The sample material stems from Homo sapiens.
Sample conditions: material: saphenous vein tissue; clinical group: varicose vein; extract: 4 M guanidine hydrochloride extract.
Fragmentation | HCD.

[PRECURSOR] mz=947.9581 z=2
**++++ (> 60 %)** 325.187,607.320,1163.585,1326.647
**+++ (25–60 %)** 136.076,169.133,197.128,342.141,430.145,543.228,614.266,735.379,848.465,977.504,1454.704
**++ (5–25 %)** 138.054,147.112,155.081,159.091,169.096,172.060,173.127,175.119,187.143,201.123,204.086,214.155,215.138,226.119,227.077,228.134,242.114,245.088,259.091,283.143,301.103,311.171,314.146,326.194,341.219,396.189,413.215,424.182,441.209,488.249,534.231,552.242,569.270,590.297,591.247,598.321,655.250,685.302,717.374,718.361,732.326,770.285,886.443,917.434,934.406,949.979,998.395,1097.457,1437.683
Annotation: 175.119 = y1, 607.320 = y5, 735.379 = y6, 848.465 = y7, 977.504 = y8, 1163.585 = y9, 1326.647 = y10, 1454.704 = y11, 245.088 = b2, 342.141 = b3, 441.209 = b4, 569.270 = b5, 732.326 = b6, 590.297 = y5-NH3, 717.374 = y6-H2O, 1437.683 = y11-NH3, 227.077 = b2-H2O, 424.182 = b4-NH3, 552.242 = b5-NH3, 314.146 = a3, 413.215 = a4, 169.133 = internal-PV-CO, 197.128 = internal-PV, 226.119 = internal-QP, 228.134 = internal-VQ, 311.171 = internal-NPV, 325.187 = internal-PVQ, 488.249 = internal-PVQY, 136.076 = Y immonium, 159.091 = W immonium
ID: [Carbamyl]-SNPVQYWEIQPSTFR
Confidence: 0.99
Also possible: none close
Modifications: carbamylation on the N-terminus | Cleavages seen: 10 of 14 | From protein: Decorin (DCN, P07585) | Protein's organism: Homo sapiens | Precursor neutral mass: 1893.902 Da | Order not shown by the fragments: S1-N2, P11-F14